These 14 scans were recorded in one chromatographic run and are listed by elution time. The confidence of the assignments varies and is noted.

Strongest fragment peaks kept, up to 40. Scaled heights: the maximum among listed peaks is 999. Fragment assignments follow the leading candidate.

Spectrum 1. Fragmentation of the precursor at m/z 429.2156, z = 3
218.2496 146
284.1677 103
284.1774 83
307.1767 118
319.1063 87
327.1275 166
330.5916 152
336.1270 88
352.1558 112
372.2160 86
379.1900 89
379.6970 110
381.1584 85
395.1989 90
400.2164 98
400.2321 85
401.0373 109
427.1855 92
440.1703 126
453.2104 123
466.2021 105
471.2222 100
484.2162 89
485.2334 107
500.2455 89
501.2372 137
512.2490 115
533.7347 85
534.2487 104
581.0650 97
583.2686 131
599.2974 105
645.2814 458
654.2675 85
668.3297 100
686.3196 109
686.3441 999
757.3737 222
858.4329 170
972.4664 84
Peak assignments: 284.1677 is y2+, 500.2455 is y4+, 686.3441 is y6+, 757.3737 is y7+, 379.1900 is y7++, 858.4329 is y8+, 972.4664 is y9+, 395.1989 is y3-H2O+, 668.3297 is y6-H2O+, 599.2974 is y11-NH3++, 583.2686 is b6-NH3+
Match: AIENTASVSEHK
Match probability: 99%
Runners-up: n/a
Modified residues: none
Calculated mass: 1284.6310 Da
Taxon: Homo sapiens

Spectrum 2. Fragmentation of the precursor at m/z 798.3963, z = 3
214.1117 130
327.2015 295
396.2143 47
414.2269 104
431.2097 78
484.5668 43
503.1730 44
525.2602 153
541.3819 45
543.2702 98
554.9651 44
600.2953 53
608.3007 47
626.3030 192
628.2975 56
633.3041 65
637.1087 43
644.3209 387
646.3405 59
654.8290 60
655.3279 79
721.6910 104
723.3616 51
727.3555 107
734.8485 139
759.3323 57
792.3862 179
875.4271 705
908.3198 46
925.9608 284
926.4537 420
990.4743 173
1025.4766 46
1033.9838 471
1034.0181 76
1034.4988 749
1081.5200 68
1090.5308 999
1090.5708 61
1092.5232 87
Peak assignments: 654.8290 is y11++, 734.8485 is y12++, 875.4271 is y15++, 925.9608 is y16++, 990.4743 is y17++, 1033.9838 is y18++, 1090.5308 is y19++, 727.3555 is y19+++, 327.2015 is b3+, 414.2269 is b4+, 543.2702 is b5+, 644.3209 is b6+, 1025.4766 is y18-NH3++, 1081.5200 is y19-H2O++, 396.2143 is b4-H2O+, 525.2602 is b5-H2O+, 626.3030 is b6-H2O+, 723.3616 is b7-H2O+, 792.3862 is precursor-H2O+++, 431.2097 is int LSET, 655.3279 is y11++ 13C
Match: NVLSETPAIC(+57.02)PPQNTENQRPK
Match probability: 90%
Runners-up: n/a
Modified residues: carbamidomethylation on C10
Calculated mass: 2392.1805 Da
Taxon: Homo sapiens

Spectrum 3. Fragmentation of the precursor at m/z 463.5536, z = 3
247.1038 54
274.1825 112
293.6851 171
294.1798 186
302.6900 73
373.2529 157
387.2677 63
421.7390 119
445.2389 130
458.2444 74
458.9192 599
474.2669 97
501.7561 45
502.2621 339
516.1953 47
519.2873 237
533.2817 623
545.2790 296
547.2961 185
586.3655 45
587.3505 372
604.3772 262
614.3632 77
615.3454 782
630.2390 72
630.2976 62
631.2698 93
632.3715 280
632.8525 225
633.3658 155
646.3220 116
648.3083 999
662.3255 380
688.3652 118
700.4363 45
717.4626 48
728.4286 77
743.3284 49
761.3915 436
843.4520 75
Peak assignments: 458.2444 is y3+, 545.2790 is y4+, 646.3220 is y5+, 516.1953 is b4+, 630.2390 is b5+, 743.3284 is b6+
Match: FHC(+57.02)ANLTSWPR
Match probability: 90%
Runners-up: n/a
Modified residues: carbamidomethylation on C3
Calculated mass: 1387.6455 Da
Taxon: Homo sapiens

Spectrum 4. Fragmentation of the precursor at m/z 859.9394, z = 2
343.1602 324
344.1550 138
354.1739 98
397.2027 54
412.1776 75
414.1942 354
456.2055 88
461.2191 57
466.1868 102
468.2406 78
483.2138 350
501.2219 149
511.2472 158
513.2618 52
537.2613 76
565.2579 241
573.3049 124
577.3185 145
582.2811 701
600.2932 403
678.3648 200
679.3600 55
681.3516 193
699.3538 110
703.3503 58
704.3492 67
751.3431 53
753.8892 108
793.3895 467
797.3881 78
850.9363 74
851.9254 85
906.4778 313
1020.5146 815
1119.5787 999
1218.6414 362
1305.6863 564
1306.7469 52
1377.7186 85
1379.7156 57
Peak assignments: 577.3185 is y5+, 678.3648 is y6+, 793.3895 is y7+, 906.4778 is y8+, 1020.5146 is y9+, 1119.5787 is y10+, 1218.6414 is y11+, 1305.6863 is y12+, 343.1602 is b3+, 414.1942 is b4+, 501.2219 is b5+, 600.2932 is b6+, 699.3538 is b7+, 483.2138 is b5-H2O+, 582.2811 is b6-H2O+, 681.3516 is b7-H2O+, 850.9363 is precursor-H2O++
Match: DLNASVVNIDTSTEIK
Match probability: 99%
Runners-up: n/a
Modified residues: none
Calculated mass: 1717.8734 Da
Taxon: Homo sapiens

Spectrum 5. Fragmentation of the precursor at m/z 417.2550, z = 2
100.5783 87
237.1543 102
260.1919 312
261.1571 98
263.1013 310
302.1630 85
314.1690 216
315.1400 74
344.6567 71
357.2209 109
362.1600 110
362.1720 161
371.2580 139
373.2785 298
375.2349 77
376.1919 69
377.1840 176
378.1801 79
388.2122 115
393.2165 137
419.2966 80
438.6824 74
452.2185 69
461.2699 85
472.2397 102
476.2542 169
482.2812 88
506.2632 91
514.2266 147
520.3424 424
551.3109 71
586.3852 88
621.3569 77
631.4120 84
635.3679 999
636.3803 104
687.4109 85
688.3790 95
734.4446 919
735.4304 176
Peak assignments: 260.1919 is y2+, 373.2785 is y3+, 520.3424 is y4+, 635.3679 is y5+, 734.4446 is y6+, 314.1690 is b3+, 687.4109 is b6+, 261.1571 is int FL, 263.1013 is int DF
Match: VVDFLLK
Match probability: 99%
Runners-up: n/a
Modified residues: none
Calculated mass: 832.5058 Da
Taxon: Homo sapiens

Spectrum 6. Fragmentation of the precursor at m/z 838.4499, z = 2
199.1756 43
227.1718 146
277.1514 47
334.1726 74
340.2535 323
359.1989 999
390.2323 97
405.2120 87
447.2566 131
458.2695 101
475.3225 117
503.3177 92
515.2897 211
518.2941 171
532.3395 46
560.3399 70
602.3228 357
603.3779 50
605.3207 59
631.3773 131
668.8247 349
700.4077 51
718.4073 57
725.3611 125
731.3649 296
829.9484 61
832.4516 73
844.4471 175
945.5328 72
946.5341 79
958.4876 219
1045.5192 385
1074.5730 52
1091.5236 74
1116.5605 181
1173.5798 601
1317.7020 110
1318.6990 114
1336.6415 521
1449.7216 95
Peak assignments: 1449.7216 is y15+, 725.3611 is y15++, 227.1718 is b2+, 605.3207 is b6+, 199.1756 is a2+
Match: LLGSSFSSGPVADGIIR
Match probability: 60%
Runners-up: n/a

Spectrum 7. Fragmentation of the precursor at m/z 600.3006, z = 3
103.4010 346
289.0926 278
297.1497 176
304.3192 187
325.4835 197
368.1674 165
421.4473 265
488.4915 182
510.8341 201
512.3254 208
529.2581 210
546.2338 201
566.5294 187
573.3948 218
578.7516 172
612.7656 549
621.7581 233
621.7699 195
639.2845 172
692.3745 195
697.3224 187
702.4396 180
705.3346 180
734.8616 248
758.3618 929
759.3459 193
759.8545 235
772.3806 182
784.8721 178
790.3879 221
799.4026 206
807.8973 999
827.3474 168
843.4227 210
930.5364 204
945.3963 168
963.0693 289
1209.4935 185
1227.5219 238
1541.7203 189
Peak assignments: 573.3948 is y5+, 702.4396 is y6+, 930.5364 is y8+, 758.3618 is y12++, 807.8973 is y13++, 843.4227 is y14++, 799.4026 is y13-NH3++, 1209.4935 is b10-NH3+
Match: LAVC(+57.02)QHC(+57.02)DLELSILK
Match probability: 90%
Runners-up: n/a
Modified residues: carbamidomethylation on C4 and carbamidomethylation on C7
Calculated mass: 1797.9117 Da
Taxon: Homo sapiens

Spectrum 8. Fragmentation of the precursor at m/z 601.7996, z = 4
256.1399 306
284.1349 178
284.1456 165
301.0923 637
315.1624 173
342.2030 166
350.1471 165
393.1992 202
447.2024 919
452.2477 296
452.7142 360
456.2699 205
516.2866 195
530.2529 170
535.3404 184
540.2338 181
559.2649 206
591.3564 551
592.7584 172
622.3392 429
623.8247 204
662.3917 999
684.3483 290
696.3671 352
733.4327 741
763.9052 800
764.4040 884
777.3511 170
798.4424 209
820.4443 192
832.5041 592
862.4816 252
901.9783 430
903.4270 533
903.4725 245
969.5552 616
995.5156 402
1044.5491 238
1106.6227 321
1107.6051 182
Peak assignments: 591.3564 is y5+, 662.3917 is y6+, 733.4327 is y7+, 832.5041 is y8+, 969.5552 is y9+, 1106.6227 is y10+, 622.3392 is y11++, 763.9052 is y13++, 820.4443 is y14++, 901.9783 is y15++, 301.0923 is b3-H2O+, 284.1349 is int PW, 350.1471 is int WY, 447.2024 is int PWY, 764.4040 is y13++ 13C
Match: ASC(+57.02)PWYLPWHHHVAAGFVLR
Match probability: 99%
Runners-up: n/a
Modified residues: carbamidomethylation on C3
Calculated mass: 2403.1847 Da
Taxon: Homo sapiens

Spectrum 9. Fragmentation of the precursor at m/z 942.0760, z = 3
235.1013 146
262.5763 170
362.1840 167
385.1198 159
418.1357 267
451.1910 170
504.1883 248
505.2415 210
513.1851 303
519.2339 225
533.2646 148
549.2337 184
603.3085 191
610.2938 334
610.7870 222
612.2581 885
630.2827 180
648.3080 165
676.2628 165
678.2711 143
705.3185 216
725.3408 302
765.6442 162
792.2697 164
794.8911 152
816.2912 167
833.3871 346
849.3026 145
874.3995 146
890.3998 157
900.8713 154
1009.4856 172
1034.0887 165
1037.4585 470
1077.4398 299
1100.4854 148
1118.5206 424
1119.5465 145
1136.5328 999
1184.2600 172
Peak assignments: 676.2628 is y7+, 1077.4398 is y10+, 549.2337 is b5+, 648.3080 is b6+, 705.3185 is b7+, 833.3871 is b8+, 890.3998 is b9+, 1037.4585 is b10+, 1136.5328 is b11+, 418.1357 is b4-H2O+, 630.2827 is b6-H2O+, 1118.5206 is b11-H2O+, 612.2581 is int PDGDQV
Match: C(+57.02)STSLVGQGFVPDGDQVLC(+57.02)QGC(+57.02)SQAGP
Match probability: 90%
Runners-up: n/a
Modified residues: carbamidomethylation on C1, carbamidomethylation on C19 and carbamidomethylation on C22
Calculated mass: 2823.2262 Da
Taxon: Homo sapiens

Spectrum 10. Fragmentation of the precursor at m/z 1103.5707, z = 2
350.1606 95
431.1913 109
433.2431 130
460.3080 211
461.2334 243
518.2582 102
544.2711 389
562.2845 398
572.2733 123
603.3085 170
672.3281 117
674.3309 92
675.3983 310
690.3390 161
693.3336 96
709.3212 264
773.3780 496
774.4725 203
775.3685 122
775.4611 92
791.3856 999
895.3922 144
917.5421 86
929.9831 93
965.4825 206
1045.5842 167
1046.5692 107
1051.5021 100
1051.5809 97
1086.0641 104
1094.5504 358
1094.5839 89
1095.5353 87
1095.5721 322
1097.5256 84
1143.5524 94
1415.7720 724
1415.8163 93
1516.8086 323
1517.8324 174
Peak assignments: 460.3080 is y4+, 675.3983 is y7+, 774.4725 is y8+, 1045.5842 is y11+, 1415.7720 is y15+, 1516.8086 is y16+, 461.2334 is b4+, 562.2845 is b5+, 690.3390 is b6+, 791.3856 is b7+, 544.2711 is b5-H2O+, 672.3281 is b6-H2O+, 773.3780 is b7-H2O+, 1143.5524 is b11-H2O+, 433.2431 is a4+, 1094.5839 is precursor-H2O++
Match: AFELTQTPSSVEAAVGGTVTIK
Match probability: 90%
Runners-up: n/a
Modified residues: none
Calculated mass: 2205.1529 Da

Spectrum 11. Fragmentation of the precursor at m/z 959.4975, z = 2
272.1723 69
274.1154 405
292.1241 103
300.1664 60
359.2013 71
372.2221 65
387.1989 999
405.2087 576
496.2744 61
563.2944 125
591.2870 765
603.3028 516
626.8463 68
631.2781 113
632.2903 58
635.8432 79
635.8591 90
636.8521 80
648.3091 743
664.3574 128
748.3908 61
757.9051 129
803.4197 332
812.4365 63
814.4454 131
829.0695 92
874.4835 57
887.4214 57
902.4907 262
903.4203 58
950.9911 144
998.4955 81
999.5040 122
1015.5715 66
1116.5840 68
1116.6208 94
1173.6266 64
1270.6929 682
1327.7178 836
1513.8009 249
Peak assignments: 272.1723 is y2+, 803.4197 is y6+, 902.4907 is y7+, 1015.5715 is y8+, 1173.6266 is y10+, 1513.8009 is y13-H2O+, 757.9051 is y13-NH3++, 999.5040 is b10-NH3+, 950.9911 is precursor-NH3++
Match: SIGEKTEASLVWFTPPR
Match probability: 90%
Runners-up: n/a
Modified residues: none
Calculated mass: 1916.9996 Da
Taxon: Homo sapiens

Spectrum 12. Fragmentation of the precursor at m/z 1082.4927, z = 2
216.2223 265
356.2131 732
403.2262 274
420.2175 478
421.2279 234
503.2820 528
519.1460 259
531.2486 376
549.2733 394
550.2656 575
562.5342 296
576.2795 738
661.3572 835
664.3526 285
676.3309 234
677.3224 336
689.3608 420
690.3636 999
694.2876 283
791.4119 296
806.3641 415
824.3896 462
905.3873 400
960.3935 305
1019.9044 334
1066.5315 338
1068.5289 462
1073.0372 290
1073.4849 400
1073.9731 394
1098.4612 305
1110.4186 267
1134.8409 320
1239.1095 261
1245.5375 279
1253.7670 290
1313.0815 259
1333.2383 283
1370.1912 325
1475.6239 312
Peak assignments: 420.2175 is y3+, 549.2733 is y4+, 677.3224 is y5+, 824.3896 is y6+, 1098.4612 is y8+, 1245.5375 is y9+, 1475.6239 is y11+, 356.2131 is b3+, 503.2820 is b4+, 689.3608 is b5+, 1066.5315 is b8+, 531.2486 is y4-H2O+, 960.3935 is y14-H2O++, 1073.4849 is precursor-H2O++, 1073.9731 is precursor-NH3++, 576.2795 is int LEFW
Match: ILEFWTEFNC(+57.02)FQEC(+57.02)LK
Match probability: 99%
Runners-up: n/a
Modified residues: carbamidomethylation on C10 and carbamidomethylation on C14
Calculated mass: 2162.9805 Da
Taxon: Homo sapiens

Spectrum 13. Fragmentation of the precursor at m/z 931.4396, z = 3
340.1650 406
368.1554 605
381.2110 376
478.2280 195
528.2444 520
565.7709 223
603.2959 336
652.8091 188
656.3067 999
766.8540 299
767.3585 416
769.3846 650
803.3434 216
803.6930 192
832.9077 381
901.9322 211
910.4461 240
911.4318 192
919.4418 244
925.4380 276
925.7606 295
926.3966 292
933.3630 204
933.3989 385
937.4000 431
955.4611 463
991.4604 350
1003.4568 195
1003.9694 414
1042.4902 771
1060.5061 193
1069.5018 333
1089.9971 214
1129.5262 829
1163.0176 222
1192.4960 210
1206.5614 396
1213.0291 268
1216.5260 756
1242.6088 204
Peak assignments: 381.2110 is y3+, 528.2444 is y4+, 656.3067 is y5+, 769.3846 is y6+, 955.4611 is y7+, 478.2280 is y7++, 1042.4902 is y8+, 1129.5262 is y9+, 1242.6088 is y10+, 991.4604 is b9+, 603.2959 is b11++, 919.4418 is b17++, 1206.5614 is b21++, 766.8540 is b14-H2O++, 1003.4568 is b18-H2O++, 1003.9694 is b18-NH3++, 1060.5061 is b19-NH3++, 925.4380 is precursor-H2O+++, 925.7606 is precursor-NH3+++, 767.3585 is b14-H2O++ 13C
Match: KIDLDSDGFLTESELSSWIQM(+15.99)SFK
Match probability: 90%
Runners-up: n/a
Modified residues: oxidation on M21
Calculated mass: 2791.3262 Da
Taxon: Homo sapiens

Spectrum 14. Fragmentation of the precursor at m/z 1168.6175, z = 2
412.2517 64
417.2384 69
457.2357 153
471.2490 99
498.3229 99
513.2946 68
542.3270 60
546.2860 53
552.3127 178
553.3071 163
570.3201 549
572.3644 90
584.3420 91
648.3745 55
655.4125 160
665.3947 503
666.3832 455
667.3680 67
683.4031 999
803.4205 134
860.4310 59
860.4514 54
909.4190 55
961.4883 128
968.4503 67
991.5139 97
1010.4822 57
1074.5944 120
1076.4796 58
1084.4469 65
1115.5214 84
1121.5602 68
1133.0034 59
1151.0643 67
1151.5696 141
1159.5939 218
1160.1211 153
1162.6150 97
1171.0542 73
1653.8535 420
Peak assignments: 417.2384 is y3+, 546.2860 is y4+, 803.4205 is y7+, 860.4514 is y8+, 961.4883 is y9+, 1653.8535 is y15+, 457.2357 is b5+, 570.3201 is b6+, 683.4031 is b7+, 1074.5944 is b10+, 552.3127 is b6-H2O+, 665.3947 is b7-H2O+, 666.3832 is b7-NH3+, 542.3270 is a6+, 655.4125 is a7+, 1159.5939 is precursor-H2O++, 1160.1211 is precursor-NH3++
Match: GQAVTLLPFFTSLTGGSLEELR
Match probability: 90%
Runners-up: n/a
Modified residues: none
Calculated mass: 2335.2424 Da
Taxon: Homo sapiens

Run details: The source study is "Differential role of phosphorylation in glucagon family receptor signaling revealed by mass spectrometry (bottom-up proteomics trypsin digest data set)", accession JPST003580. The sample material stems from Homo sapiens. Experimental condition: strain: FreeStyle 293-F; material: cells; treatment: vehicle (DMSO); time: 10 min. Digestion of the proteins employed trypsin.